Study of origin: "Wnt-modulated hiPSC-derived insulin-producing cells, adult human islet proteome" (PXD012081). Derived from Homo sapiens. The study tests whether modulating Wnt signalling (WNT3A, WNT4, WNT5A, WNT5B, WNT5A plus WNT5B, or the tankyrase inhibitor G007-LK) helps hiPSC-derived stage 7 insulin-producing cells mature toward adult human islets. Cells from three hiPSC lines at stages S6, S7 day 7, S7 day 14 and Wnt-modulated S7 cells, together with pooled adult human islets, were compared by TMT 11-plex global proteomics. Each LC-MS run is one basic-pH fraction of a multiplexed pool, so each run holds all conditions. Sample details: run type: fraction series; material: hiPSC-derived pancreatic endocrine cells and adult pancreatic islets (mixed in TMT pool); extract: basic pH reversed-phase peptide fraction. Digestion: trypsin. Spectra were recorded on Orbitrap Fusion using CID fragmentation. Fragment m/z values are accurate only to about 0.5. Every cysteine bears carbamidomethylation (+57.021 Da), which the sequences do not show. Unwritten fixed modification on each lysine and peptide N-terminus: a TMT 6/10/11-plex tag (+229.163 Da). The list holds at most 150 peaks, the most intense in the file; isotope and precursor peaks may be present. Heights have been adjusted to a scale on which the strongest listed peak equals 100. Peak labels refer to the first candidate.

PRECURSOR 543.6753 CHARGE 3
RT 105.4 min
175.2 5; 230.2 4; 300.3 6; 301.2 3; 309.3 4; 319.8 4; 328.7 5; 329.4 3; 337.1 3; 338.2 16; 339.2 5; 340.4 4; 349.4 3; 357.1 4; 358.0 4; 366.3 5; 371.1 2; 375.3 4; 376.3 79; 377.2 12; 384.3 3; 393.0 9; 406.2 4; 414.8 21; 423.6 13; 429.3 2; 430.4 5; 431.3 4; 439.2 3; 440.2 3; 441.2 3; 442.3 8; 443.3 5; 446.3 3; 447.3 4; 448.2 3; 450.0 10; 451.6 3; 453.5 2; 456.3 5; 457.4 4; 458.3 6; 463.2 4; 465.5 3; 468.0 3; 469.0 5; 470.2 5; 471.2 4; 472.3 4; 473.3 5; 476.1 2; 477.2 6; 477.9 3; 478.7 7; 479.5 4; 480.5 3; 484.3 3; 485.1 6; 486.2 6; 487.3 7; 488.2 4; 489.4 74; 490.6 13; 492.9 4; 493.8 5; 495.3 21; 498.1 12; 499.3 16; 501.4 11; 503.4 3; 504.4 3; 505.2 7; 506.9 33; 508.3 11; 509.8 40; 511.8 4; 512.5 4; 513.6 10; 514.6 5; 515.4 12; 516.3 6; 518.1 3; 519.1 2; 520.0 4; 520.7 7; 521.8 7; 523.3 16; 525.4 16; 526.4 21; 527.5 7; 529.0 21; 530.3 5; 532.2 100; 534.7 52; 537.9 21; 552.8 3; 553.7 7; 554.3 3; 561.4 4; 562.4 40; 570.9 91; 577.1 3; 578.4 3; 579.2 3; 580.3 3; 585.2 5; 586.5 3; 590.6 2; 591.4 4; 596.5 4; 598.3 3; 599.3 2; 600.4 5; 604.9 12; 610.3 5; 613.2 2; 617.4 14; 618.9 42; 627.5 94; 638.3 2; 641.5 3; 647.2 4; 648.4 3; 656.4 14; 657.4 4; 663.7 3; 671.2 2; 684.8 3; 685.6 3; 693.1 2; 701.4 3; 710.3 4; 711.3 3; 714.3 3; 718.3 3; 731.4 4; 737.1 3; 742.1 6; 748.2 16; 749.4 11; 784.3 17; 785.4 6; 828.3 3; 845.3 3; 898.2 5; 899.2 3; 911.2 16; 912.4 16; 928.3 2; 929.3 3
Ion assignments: 376.3 y1; 489.4 y2; 617.4 y3; 423.6 y5^2; 442.3 b2; 656.4 b4; 393.0 b5^2; 450.0 b6^2; 506.9 b7^2; 570.9 b8^2; 627.5 b9^2; 525.4 b3-H2O; 515.4 a3; 537.9 p-H2O^3; 377.2 y1+i; 657.4 b4+i
Putative peptide: VLTLQNNQLK, almost certain, 99%
Mods: only the fixed ones
Chemical formula: C67[13C]8H131N17[15N]2O20
Theoretical neutral mass: 1628.0027 Da
Explained intensity: 34%
Bonds covered: 7 of 9
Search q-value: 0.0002
Protein: Leucine-rich repeat-containing G-protein coupled receptor 4 (LGR4, Q9BXB1)
Protein positions: 109-118
Protein's organism: Homo sapiens
Observed mass: 1628.004 Da